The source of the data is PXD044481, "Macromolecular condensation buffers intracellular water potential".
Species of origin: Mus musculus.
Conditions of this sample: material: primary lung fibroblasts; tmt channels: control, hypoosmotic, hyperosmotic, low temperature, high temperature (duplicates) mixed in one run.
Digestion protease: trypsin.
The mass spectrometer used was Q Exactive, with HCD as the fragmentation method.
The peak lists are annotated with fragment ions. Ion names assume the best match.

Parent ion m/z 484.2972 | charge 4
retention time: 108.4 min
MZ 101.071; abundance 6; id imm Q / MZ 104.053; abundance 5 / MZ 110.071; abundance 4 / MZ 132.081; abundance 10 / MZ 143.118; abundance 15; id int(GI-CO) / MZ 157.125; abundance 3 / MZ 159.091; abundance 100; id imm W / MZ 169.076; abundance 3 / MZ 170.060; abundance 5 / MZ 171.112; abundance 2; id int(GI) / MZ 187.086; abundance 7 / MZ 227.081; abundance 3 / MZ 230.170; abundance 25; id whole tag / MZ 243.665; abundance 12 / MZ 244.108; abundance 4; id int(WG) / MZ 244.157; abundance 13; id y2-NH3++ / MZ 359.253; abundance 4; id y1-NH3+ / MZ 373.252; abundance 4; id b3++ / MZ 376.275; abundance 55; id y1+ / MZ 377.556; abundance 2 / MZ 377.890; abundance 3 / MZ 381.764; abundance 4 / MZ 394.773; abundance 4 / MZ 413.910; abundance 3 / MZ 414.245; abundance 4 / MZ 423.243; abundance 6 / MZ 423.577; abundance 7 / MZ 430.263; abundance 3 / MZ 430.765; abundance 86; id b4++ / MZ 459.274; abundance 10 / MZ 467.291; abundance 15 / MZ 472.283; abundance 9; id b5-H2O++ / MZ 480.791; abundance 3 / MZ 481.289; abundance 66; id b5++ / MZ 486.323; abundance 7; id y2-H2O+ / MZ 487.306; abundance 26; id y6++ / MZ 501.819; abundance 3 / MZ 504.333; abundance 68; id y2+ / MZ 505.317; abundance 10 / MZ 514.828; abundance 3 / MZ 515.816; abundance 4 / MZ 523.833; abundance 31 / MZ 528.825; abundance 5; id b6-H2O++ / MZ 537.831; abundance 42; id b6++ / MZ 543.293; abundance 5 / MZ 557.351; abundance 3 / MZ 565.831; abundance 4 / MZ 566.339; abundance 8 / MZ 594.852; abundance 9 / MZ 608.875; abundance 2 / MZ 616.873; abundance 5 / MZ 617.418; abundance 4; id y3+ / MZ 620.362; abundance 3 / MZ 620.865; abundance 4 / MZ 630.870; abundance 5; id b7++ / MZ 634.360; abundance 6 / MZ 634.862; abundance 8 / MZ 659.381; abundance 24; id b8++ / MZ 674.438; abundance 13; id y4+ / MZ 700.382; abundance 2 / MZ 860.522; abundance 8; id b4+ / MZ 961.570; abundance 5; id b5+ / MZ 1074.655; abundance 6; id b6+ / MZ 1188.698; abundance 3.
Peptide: [TMT6plex]-K[TMT6plex]SADTLWGIQK[TMT6plex]
ID confidence: 0.99
PTMs: a TMT 6/10/11-plex tag on the N-terminus, a TMT 6/10/11-plex tag on K1 and a TMT 6/10/11-plex tag on K11
Elemental formula: C80[13C]12H151N18[15N]3O23
Monoisotopic mass: 1933.1605 Da
Precursor error: -0.4 ppm
Explained intensity: 72%
Cleavages seen: 8 of 10
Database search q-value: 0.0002
Protein: L-lactate dehydrogenase A chain (Ldha, P06151)
Residues: 318-328
Stretches of unproven order: K1-A3